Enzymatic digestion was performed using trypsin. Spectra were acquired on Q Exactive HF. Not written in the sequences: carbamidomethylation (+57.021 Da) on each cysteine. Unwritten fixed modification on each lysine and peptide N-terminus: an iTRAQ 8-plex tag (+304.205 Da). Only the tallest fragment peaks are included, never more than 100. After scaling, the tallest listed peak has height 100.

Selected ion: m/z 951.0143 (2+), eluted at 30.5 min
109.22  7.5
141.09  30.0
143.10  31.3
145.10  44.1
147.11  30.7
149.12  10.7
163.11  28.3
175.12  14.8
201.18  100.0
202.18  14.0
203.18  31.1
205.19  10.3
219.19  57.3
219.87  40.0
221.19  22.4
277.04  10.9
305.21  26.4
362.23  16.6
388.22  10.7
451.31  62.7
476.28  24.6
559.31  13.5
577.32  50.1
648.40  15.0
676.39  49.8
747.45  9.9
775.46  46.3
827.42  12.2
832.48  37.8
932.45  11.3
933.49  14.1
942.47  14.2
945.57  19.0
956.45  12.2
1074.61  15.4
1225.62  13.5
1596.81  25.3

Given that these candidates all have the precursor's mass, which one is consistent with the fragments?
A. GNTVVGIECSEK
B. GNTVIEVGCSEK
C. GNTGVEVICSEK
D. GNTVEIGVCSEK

A = GNTVVGIECSEK. Per candidate, the matched b and y ions number 12 for A, 8 for B, 6 for C and 8 for D.

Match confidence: 99%
Peak identities:
cleaved tag 305.21
b1 362.23
y1 451.31
b2 476.28
b3-H2O 559.31
b3 577.32
b4 676.39
b5 775.46
y4 827.42
b6 832.48
b7 945.57
y5 956.45
b8 1074.61
y8 1225.62